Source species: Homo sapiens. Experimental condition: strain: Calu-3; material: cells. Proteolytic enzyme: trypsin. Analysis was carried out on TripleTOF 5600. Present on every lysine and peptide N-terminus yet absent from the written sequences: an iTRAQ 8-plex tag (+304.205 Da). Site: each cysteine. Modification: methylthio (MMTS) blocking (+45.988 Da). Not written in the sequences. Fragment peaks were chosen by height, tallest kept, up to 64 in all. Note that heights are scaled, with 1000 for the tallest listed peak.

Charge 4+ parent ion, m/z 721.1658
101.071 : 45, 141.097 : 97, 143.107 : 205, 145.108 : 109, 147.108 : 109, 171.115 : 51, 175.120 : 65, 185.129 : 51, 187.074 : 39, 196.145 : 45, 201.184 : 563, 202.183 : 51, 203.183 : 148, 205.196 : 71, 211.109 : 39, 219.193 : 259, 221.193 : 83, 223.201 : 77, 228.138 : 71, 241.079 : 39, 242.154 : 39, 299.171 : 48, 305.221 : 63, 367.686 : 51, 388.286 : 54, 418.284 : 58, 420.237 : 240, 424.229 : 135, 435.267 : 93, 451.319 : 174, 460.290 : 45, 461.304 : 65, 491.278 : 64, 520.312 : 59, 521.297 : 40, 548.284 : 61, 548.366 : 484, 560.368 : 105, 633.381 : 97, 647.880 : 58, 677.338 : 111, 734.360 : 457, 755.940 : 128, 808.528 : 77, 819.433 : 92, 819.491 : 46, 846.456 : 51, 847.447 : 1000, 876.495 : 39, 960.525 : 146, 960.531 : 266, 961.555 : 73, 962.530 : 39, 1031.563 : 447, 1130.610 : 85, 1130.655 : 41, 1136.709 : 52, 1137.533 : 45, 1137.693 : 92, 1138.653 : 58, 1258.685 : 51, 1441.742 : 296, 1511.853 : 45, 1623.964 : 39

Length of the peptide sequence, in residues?
A total of 19 residues.

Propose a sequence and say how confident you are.
DAGEGLLAVQITDQEGKPK
Match probability: 99%

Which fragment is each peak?
451.319: y1 +K, 548.366: y2 +P, 755.940: y8^2, 1623.964: y9 +I, 876.495: y10^2 +Q, 961.555: y12^2 +AV, 420.237: b1 +D, 491.278: b2 +A, 677.338: b4 +GE, 734.360: b5 +G, 847.447: b6 +L, 960.531: b7 +L, 1031.563: b8 +A, 1130.655: b9 +V, 1258.685: b10 +Q, 520.312: a3, 185.129: int LA, 299.171: int AVQ, 101.071: immonium Q

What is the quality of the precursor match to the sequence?
The m/z calculates to 721.1654, so the error is +0.6 ppm.

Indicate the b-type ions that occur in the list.
b1, b2, b4, b5, b6, b7, b8, b9 and b10.